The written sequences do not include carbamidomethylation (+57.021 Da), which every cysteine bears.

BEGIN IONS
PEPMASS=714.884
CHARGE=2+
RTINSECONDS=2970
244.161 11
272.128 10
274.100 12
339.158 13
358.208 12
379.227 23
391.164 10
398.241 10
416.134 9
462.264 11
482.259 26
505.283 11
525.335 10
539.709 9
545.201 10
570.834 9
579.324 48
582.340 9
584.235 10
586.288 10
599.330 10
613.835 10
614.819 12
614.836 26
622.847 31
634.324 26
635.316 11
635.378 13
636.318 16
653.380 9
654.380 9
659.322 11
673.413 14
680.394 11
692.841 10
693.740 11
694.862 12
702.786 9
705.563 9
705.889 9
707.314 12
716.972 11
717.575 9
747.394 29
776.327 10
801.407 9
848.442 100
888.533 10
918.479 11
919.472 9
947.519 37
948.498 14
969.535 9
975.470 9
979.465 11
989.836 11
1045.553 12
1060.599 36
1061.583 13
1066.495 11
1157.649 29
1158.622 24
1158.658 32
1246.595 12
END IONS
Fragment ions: [(244.161, "y2+ +PK"), (358.208, "y3+ +N"), (505.283, "y4+ +F"), (634.324, "y5+ +E"), (747.394, "y6+ +L"), (848.442, "y7+ +T"), (947.519, "y8+ +V"), (1060.599, "y9+ +L"), (1157.649, "y10+ +P"), (579.324, "y10++"), (622.847, "y11++ +S"), (272.128, "b3+ +PSS"), (482.259, "b5+ +PL"), (613.835, "y11-H2O++"), (705.889, "precursor-H2O++"), (653.380, "internal-PLVTLE"), (1158.658, "y10+ isotope")]
Ranked matches:
1. PSSPLVTLEFNPK (very strong, 99%)
PTMs: none; Bonds covered: 10 of 12; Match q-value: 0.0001; Residues the ladder does not order: P1-S2, P12-K13

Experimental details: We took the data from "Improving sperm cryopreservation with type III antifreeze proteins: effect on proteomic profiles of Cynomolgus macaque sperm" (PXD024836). Conditions of this sample: organism: Macaca fascicularis; material: sperm. The protein sample was treated with trypsin for digestion. Tandem mass spectra were obtained on timsTOF Pro.